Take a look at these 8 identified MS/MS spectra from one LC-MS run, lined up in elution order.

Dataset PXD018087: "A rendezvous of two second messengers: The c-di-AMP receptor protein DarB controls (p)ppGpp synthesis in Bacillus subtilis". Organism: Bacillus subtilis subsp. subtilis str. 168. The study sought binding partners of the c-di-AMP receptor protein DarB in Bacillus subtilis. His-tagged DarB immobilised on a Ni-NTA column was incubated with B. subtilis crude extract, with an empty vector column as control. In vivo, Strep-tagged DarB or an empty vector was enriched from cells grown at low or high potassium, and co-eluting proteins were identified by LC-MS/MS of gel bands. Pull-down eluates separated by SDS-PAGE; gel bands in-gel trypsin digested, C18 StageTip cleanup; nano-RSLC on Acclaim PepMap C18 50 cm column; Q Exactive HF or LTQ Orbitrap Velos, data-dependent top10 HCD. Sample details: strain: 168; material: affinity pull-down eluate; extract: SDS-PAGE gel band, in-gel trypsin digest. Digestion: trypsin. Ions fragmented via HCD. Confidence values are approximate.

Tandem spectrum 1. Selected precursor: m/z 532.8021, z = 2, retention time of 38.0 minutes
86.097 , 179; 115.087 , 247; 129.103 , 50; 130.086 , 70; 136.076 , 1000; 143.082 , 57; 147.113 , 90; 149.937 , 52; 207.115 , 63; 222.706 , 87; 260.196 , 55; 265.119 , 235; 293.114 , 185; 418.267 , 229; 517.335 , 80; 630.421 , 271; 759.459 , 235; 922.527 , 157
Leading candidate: AAYELVSALK
Reliability: 99%
Protein match: Pyruvate carboxylase (pyc, Q9KWU4); Residues: 722-731; Measured neutral mass: 1063.590 Da
Interpreted peaks:
| m/z | ion |
|---|---|
| 147.113 | y1 +K |
| 260.196 | y2 +L |
| 418.267 | y4 +SA |
| 517.335 | y5 +V |
| 630.421 | y6 +L |
| 759.459 | y7 +E |
| 922.527 | y8 +Y |
| 143.082 | b2 +AA |
| 129.103 | y1-H2O |
| 130.086 | y1-NH3 |
| 115.087 | a2 |
| 265.119 | int(YE-CO) |
| 293.114 | int(YE) |
| 86.097 | Imm-L/I |
| 136.076 | Imm-Y |

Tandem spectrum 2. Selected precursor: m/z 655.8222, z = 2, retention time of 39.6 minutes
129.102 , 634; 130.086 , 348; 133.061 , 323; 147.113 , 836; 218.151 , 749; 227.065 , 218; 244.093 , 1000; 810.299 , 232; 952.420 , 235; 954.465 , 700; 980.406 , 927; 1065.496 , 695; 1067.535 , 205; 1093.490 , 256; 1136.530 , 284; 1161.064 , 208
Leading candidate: DQIC[Carbamidomethyl]EAAVALAK + a sodium ion in place of a proton (+21.982 Da) (site open)
Reliability: 90%
Protein match: Pyruvate carboxylase (pyc, Q9KWU4); Residues: 258-269; Measured neutral mass: 1309.630 Da
Interpreted peaks:
| m/z | ion |
|---|---|
| 147.113 | y1 +K |
| 218.151 | y2 +A |
| 954.465 | y9 |
| 1067.535 | y10 +I |
| 244.093 | b2 +DQ |
| 810.299 | b7 |
| 980.406 | b9 +VA |
| 1093.490 | b10 +L |
| 129.102 | y1-H2O |
| 130.086 | y1-NH3 |
| 227.065 | b2-NH3 |
| 1065.496 | a10 |

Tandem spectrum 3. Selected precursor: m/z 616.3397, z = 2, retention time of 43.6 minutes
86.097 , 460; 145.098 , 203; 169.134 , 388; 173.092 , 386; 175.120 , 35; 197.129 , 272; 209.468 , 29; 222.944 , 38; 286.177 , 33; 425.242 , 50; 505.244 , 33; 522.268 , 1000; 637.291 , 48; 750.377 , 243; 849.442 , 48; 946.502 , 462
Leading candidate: TAIPVLDPSYR
Reliability: 99%
Protein match: Cyclic di-AMP receptor B (darB, O31698); Residues: 46-56; Measured neutral mass: 1230.665 Da
Interpreted peaks:
| m/z | ion |
|---|---|
| 175.120 | y1 +R |
| 522.268 | y4 +PSY |
| 637.291 | y5 +D |
| 750.377 | y6 +L |
| 849.442 | y7 +V |
| 946.502 | y8 +P |
| 173.092 | b2 +TA |
| 286.177 | b3 +I |
| 505.244 | y4-NH3 |
| 145.098 | a2 |
| 169.134 | int(PV-CO) |
| 197.129 | int(PV) |
| 425.242 | int(PVLD) |
| 86.097 | Imm-L/I |

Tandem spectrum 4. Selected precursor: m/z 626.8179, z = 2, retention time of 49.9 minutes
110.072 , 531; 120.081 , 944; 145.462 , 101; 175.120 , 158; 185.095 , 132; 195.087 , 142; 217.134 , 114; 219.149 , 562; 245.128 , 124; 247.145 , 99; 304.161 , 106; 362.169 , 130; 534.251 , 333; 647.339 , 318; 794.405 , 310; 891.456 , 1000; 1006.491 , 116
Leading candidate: VFDPFLTEER
Reliability: 99%
Protein match: D-3-phosphoglycerate dehydrogenase (serA, P35136); Residues: 166-175; Measured neutral mass: 1251.621 Da
Interpreted peaks:
| m/z | ion |
|---|---|
| 175.120 | y1 +R |
| 304.161 | y2 +E |
| 534.251 | y4 +TE |
| 647.339 | y5 +L |
| 794.405 | y6 +F |
| 891.456 | y7 +P |
| 1006.491 | y8 +D |
| 247.145 | b2 +VF |
| 362.169 | b3 +D |
| 219.149 | a2 |
| 217.134 | int(PF-CO) |
| 245.128 | int(PF) |
| 120.081 | Imm-F |

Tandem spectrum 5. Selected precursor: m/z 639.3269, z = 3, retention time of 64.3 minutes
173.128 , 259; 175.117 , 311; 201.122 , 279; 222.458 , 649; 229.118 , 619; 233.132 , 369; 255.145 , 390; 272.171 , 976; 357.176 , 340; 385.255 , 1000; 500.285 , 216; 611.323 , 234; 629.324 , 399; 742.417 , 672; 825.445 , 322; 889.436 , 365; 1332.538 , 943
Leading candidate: LDQITVEEVM[Oxidation]LT[Formyl]DIPR
Reliability: 90%
Protein match: Cyclic di-AMP receptor B (darB, O31698); Residues: 81-96; Measured neutral mass: 1914.959 Da
Interpreted peaks:
| m/z | ion |
|---|---|
| 175.117 | y1 +R |
| 272.171 | y2 +P |
| 385.255 | y3 +I |
| 500.285 | y4 +D |
| 629.324 | y5 +T[Formyl] |
| 889.436 | y7 +M[Oxidation]L |
| 229.118 | b2 +LD |
| 357.176 | b3 +Q |
| 255.145 | y2-NH3 |
| 825.445 | y7-CH4SO |
| 201.122 | a2 |

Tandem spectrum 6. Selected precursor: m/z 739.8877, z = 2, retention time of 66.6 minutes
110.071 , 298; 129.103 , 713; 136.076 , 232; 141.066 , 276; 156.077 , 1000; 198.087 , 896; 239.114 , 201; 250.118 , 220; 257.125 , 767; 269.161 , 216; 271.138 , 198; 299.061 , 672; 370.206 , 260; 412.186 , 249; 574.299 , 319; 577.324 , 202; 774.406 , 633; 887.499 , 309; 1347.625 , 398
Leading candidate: GTGVNYISLGFLTH
Reliability: 90%
Protein match: Probable nicotinate-nucleotide pyrophosphorylase [carboxylating] (nadC, P39666); Residues: 250-263; Measured neutral mass: 1477.761 Da
Interpreted peaks:
| m/z | ion |
|---|---|
| 156.077 | y1 +H |
| 257.125 | y2 +T |
| 370.206 | y3 +L |
| 574.299 | y5 +GF |
| 774.406 | y7 +SL |
| 887.499 | y8 +I |
| 239.114 | y2-H2O |
| 141.066 | b2-H2O |
| 198.087 | b3-H2O |
| 412.186 | b5-NH3 |
| 271.138 | int(GVN) |
| 110.071 | Imm-H |
| 136.076 | Imm-Y |

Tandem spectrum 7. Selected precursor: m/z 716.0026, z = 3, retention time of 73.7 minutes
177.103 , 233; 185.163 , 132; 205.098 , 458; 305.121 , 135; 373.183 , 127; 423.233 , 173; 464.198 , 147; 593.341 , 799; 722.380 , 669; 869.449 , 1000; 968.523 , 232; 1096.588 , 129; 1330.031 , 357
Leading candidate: GFVC[Carbamidomethyl]VENDEQVFEGIFTR
Reliability: 90%
Protein match: Cyclic di-AMP receptor B (darB, O31698); Residues: 114-131; Measured neutral mass: 2144.986 Da
Interpreted peaks:
| m/z | ion |
|---|---|
| 423.233 | y3 +FTR |
| 593.341 | y5 +GI |
| 722.380 | y6 +E |
| 869.449 | y7 +F |
| 968.523 | y8 +V |
| 1096.588 | y9 +Q |
| 205.098 | b2 +GF |
| 464.198 | b4 +VC[Carbamidomethyl] |
| 177.103 | a2 |

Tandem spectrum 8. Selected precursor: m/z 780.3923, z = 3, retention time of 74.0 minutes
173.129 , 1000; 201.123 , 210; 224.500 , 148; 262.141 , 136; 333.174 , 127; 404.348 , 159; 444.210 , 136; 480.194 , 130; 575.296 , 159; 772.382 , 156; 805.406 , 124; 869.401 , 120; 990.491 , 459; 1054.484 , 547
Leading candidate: SLQSDQLLEATVGQFM[Oxidation]IEADK
Reliability: 90%
Protein match: Cyclic di-AMP receptor B (darB, O31698); Residues: 3-23; Measured neutral mass: 2338.155 Da
Interpreted peaks:
| m/z | ion |
|---|---|
| 262.141 | y2 +DK |
| 333.174 | y3 +A |
| 575.296 | y5 +IE |
| 869.401 | y7 +FM[Oxidation] |
| 1054.484 | y9 +GQ |
| 201.123 | b2 +SL |
| 772.382 | b7 |
| 444.210 | y4-H2O |
| 805.406 | y7-CH4SO |
| 990.491 | y9-CH4SO |
| 173.129 | a2 |